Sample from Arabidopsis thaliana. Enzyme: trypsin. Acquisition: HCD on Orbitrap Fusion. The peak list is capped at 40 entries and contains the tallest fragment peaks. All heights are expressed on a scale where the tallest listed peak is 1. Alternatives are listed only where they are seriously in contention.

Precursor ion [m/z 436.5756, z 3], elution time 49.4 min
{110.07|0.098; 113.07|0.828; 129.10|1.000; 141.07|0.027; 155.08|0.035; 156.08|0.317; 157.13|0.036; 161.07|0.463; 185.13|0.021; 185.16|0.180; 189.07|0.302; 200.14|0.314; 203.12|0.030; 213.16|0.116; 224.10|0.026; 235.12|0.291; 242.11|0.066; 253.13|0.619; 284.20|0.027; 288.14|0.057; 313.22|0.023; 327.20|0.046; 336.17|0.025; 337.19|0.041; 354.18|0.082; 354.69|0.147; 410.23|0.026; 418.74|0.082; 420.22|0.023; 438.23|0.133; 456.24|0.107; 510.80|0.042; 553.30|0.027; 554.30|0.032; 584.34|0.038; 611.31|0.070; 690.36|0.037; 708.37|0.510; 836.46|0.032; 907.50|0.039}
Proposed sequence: GMVLAKPGSITPH - 0.99
Modified residues: none; Chemical formula: C58H98N16O16S; Precursor error: -1.4 ppm; Intensity explained: 66%; Bonds covered: 10 of 12; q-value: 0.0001; Termini: one end was not made by the enzyme; Stretches of unproven order: G1-M2, S9-I10
Matched peaks:
{110.07|0.098 = Imm-H; 113.07|0.828 = unassigned; 129.10|1.000 = unassigned; 141.07|0.027 = unassigned; 155.08|0.035 = int PG; 156.08|0.317 = y1; 157.13|0.036 = int LA-CO; 161.07|0.463 = a2; 185.13|0.021 = int LA; 185.16|0.180 = int VL-CO; 189.07|0.302 = b2; 200.14|0.314 = int AK; 203.12|0.030 = unassigned; 213.16|0.116 = int VL; 224.10|0.026 = int PGS-H2O; 235.12|0.291 = y2-H2O; 242.11|0.066 = int PGS; 253.13|0.619 = y2; 284.20|0.027 = int VLA; 288.14|0.057 = b3; 313.22|0.023 = int LAK; 327.20|0.046 = unassigned; 336.17|0.025 = y3-H2O; 337.19|0.041 = unassigned; 354.18|0.082 = y3; 354.69|0.147 = y7(2+); 410.23|0.026 = unassigned; 418.74|0.082 = y8(2+); 420.22|0.023 = unassigned; 438.23|0.133 = unassigned; 456.24|0.107 = int PGSIT; 510.80|0.042 = y10(2+); 553.30|0.027 = int PGSITP; 554.30|0.032 = y5; 584.34|0.038 = unassigned; 611.31|0.070 = y6; 690.36|0.037 = y7-H2O; 708.37|0.510 = y7; 836.46|0.032 = y8; 907.50|0.039 = y9}